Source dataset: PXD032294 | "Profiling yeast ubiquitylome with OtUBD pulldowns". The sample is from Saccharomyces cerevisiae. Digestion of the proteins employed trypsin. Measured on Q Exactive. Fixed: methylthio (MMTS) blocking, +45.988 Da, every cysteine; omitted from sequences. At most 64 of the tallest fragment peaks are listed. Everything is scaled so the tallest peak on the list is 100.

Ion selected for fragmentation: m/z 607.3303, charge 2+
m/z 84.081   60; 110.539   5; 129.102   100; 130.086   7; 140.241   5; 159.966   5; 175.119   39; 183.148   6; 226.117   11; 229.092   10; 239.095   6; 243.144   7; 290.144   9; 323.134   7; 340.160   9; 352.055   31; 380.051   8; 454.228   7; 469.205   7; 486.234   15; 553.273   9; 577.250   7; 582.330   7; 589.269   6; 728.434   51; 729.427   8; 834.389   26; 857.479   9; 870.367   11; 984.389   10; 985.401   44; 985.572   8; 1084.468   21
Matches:
1. NNKEPELNKK (fairly confident)
PTMs: none
Mass error: -0.2 ppm
Explained intensity: 51%
Backbone bonds with an ion: 3 of 9
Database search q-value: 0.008
From protein: FACT complex subunit SPT16 (SPT16, P32558)
Organism: Saccharomyces cerevisiae
Neutral mass: 1212.646 Da
Annotated peaks: 84.08 immonium K-NH3, 129.10 y1-H2O, 130.09 y1-NH3, 229.09 b2, 340.16 b3-NH3, 454.23 int PELN, 469.21 b4-NH3, 486.23 b4, 582.33 int PELNK, 728.43 y6, 857.48 y7, 985.57 y8